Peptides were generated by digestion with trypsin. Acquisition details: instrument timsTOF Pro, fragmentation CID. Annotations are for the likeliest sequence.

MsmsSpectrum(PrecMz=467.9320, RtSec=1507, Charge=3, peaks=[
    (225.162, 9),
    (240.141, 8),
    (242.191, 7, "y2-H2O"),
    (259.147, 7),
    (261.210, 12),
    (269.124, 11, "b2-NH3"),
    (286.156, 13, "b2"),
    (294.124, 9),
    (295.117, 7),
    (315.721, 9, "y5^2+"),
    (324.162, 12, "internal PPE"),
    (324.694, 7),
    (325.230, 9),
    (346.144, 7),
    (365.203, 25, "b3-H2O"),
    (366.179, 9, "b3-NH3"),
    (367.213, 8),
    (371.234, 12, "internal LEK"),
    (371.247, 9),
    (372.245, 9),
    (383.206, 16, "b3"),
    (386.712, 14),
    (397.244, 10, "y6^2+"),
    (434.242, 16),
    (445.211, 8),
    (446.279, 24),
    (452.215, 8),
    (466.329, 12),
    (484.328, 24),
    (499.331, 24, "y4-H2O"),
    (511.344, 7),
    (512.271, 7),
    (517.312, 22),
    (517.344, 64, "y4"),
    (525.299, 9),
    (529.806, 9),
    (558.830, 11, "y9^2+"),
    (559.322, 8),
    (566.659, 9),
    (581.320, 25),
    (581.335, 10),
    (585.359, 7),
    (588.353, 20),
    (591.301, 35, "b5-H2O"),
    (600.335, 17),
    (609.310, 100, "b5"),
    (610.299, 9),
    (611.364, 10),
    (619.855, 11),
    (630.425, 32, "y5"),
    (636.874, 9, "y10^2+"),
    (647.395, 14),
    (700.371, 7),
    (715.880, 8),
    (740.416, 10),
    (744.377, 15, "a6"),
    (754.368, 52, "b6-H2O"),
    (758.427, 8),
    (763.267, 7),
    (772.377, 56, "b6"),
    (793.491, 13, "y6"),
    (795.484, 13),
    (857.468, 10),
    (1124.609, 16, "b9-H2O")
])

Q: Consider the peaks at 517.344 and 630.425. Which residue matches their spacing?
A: Measured gap 113.081 versus residue mass 113.084: a match to leucine or isoleucine (L/I).

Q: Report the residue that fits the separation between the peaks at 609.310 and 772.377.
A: Gap 163.067: tyrosine (Y), residue mass 163.063.

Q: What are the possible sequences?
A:
* ERPPEYLEKIK	99%

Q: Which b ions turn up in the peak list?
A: b2, b3, b5 and b6.